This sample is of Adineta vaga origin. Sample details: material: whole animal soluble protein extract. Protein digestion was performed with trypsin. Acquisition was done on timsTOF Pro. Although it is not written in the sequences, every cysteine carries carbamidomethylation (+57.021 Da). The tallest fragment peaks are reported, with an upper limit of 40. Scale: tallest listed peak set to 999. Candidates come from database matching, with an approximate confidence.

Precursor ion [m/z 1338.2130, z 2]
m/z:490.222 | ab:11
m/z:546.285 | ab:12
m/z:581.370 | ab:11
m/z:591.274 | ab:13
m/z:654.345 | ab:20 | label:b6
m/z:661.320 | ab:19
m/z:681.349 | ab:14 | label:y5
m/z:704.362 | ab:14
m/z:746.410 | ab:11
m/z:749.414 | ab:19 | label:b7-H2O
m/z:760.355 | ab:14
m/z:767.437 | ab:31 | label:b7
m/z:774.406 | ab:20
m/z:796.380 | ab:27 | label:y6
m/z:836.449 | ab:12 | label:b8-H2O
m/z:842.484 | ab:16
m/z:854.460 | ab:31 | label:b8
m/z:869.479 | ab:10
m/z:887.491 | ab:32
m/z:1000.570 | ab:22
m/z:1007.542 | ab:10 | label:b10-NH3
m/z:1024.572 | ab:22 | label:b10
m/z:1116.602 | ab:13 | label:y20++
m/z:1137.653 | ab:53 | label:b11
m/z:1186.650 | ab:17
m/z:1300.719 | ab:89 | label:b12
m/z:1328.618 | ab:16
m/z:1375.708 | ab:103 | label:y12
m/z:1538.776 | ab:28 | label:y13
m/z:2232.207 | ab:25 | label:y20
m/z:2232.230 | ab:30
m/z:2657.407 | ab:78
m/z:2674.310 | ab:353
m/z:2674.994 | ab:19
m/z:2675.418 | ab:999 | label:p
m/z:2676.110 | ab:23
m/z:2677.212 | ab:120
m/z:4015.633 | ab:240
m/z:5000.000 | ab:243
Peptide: QVESPLLSGLLYPGLQALDEEYLK
Confidence in the match: 0.90
Competing matches: none close
Formula: C123H195N27O39 | Precursor error: +0.3 ppm | Cleavages seen: 9 of 23 | Neutral mass: 2674.411 Da | Residues whose order the peaks leave open: Q1-S4, P5-L6, G9-L10, P13-L18, E20-K24